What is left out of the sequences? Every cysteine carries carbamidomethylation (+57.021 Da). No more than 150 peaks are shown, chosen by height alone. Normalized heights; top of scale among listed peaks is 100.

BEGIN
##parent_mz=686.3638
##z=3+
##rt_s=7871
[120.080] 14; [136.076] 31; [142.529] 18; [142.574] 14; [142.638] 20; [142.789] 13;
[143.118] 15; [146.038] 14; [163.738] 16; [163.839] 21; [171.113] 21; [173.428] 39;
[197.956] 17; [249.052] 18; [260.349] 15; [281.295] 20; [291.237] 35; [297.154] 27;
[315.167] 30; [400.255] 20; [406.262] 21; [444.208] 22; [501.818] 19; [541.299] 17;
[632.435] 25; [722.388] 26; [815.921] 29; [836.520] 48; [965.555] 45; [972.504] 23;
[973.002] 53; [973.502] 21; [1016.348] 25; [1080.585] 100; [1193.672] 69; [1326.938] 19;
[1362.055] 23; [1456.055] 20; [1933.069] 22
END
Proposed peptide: LGGSLADSYLDEGFLLDK[Label:13C(6)15N(2)]K[Label:13C(6)15N(2)] (confident, 99%)
Elemental formula: C80[13C]12H145N17[15N]4O31
Mass error: -0.2 ppm
Matched intensity: 51%
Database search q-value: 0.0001
Organism: Homo sapiens
Neutral mass: 2056.070 Da
Order not fixed by the main ion series: G3-S4, L5-D7, S8-Y9, G13-F14
Marked peaks: 1080.59 y9, 1193.67 y10, 836.52 y7, 965.56 y8, 291.24 y2, 136.08 imm Y, 315.17 b4, 297.15 b4-H2O, 722.39 y12(2+), 632.44 y5, 972.50 y18(2+), 171.11 b2, 406.26 y3, 143.12 a2, 120.08 imm F

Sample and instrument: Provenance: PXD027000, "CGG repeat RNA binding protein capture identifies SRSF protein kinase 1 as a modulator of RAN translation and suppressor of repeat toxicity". Origin (species): Homo sapiens. The sample: strain: HEK293T; material: cells; extract: FLAG pull-down of PP7-tagged RNA. The digestion used trypsin. Instrument: Orbitrap Fusion (fragmentation by HCD).